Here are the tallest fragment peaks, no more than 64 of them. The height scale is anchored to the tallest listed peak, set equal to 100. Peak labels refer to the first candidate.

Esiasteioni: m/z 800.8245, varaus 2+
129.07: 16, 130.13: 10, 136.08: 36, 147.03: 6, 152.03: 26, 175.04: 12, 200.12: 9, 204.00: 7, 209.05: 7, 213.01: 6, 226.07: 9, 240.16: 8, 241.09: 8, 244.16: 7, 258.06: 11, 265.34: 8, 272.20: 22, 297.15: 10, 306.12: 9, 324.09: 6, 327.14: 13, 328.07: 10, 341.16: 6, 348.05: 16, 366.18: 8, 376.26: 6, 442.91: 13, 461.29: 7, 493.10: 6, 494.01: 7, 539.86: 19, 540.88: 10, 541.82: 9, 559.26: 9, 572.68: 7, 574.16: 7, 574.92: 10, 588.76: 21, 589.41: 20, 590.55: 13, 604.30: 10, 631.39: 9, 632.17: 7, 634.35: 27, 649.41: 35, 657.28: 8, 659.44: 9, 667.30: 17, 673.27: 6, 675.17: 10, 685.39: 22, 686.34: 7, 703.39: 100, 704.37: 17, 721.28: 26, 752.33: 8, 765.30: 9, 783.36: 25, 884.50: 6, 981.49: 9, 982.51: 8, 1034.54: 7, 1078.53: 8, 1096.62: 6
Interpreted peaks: 175.04 is y1 +R; 461.29 is y5; 589.41 is y6 +Q; 588.76 is y11^2; 258.06 is b2 +KE; 244.16 is y2-18; 884.50 is y9-98; 442.91 is y9-98^2; 981.49 is y10-98; 1078.53 is y11-98; 240.16 is b2-18; 241.09 is b2-17; 327.14 is b3-98; 783.36 is b6-17 or y8-18
First choice: KES(+79.97)PPT(+79.97)PDQGAASR
Probability: 80%
Alternative assignments: KES(+79.97)PPTPDQGAAS(+79.97)R [20%]
Source protein: Serine/threonine-protein kinase PAK 5 (Pak5, Q8C015) | Measured neutral mass: 1599.634 Da

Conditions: Source species: Mus musculus. Spectrometer: Orbitrap Fusion Lumos. Fragments were measured at unit resolution, so match them within 0.5 m/z.